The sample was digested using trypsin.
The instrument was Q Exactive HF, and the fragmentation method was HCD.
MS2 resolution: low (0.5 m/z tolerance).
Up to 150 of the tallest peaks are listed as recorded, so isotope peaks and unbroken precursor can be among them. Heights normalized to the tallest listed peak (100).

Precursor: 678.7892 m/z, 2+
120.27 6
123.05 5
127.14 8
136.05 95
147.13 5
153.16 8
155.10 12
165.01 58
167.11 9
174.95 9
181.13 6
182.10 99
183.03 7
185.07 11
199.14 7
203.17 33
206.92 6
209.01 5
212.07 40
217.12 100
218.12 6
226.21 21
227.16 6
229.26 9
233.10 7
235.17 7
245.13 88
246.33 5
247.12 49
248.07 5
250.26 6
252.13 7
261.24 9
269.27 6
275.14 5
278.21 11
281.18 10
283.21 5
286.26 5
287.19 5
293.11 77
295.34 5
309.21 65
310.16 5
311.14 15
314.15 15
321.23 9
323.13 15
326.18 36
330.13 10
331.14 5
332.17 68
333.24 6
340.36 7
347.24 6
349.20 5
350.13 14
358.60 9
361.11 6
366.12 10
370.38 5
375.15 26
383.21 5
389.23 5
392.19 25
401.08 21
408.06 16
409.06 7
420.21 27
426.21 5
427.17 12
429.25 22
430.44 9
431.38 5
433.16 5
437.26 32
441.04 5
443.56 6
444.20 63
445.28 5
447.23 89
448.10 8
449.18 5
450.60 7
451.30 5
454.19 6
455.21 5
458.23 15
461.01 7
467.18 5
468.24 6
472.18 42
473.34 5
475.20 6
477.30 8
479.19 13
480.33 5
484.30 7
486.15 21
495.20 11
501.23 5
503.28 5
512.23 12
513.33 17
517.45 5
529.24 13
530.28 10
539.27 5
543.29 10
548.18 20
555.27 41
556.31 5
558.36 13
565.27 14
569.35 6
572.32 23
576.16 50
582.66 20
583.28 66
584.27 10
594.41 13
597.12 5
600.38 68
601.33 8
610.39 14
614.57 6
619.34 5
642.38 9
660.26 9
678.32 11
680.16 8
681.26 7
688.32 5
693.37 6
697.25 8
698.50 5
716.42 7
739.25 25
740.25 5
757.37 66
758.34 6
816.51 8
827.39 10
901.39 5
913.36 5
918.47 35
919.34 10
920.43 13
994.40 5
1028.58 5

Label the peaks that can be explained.
* 182.10 = y1
* 311.14 = y2
* 426.21 = y3
* 513.33 = y4
* 660.26 = y5
* 757.37 = y6
* 920.43 = y7
* 226.21 = b3
* 323.13 = b4
* 437.26 = b5
* 600.38 = b6
* 697.25 = b7
* 495.20 = y4-H2O
* 642.38 = y5-H2O
* 420.21 = b5-NH3
* 827.39 = b8-NH3
* 1028.58 = b10-H2O
* 120.27 = imm. F
* 136.05 = imm. Y
* 601.33 = b6 M+1
* 758.34 = y6 M+1

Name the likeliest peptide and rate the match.
AGPPNYPFSDEY, 0.99

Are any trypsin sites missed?
Missed sites: 0.